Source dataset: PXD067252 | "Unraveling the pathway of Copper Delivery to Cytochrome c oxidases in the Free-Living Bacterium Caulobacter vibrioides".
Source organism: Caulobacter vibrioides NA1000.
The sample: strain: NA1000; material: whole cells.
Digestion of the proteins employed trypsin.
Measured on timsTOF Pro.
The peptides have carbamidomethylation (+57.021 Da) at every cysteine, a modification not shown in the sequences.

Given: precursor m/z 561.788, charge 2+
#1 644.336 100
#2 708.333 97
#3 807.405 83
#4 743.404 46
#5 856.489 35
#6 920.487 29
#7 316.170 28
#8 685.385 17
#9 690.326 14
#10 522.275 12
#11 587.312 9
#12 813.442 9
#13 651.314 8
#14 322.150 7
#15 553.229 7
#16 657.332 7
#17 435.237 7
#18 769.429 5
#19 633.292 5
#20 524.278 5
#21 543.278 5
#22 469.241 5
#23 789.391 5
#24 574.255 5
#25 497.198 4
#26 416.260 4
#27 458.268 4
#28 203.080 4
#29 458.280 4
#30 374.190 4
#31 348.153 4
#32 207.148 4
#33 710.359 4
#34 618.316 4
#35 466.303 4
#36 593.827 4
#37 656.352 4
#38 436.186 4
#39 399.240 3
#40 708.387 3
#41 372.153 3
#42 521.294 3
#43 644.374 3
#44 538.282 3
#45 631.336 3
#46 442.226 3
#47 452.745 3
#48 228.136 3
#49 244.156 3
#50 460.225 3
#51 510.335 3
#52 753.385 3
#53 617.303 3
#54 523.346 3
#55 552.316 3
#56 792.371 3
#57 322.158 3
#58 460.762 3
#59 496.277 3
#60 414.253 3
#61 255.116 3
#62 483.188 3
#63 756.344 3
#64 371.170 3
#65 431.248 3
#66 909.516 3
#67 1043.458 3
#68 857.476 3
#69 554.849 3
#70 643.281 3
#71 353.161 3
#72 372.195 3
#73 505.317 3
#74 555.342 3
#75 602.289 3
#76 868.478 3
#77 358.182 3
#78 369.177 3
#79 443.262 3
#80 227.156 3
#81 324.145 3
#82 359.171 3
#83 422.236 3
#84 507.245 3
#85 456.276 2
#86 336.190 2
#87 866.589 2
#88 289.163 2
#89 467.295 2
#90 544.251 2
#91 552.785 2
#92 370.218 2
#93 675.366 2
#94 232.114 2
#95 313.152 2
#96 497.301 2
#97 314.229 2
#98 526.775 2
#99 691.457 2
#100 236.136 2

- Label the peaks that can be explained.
  316.17 is b3, 322.16 is y2, 435.24 is y3, 522.28 is y4, 552.79 is precursor-H2O^2, 587.31 is y5-CH4SO, 633.29 is y5-H2O, 644.34 is y6-CH4SO, 651.31 is y5, 690.33 is y6-H2O, 708.33 is y6, 743.40 is y7-CH4SO, 789.39 is y7-H2O, 807.41 is y7, 856.49 is y8-CH4SO, 920.49 is y8

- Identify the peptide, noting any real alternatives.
  AMLVGESLM[+15.9949]R - 99%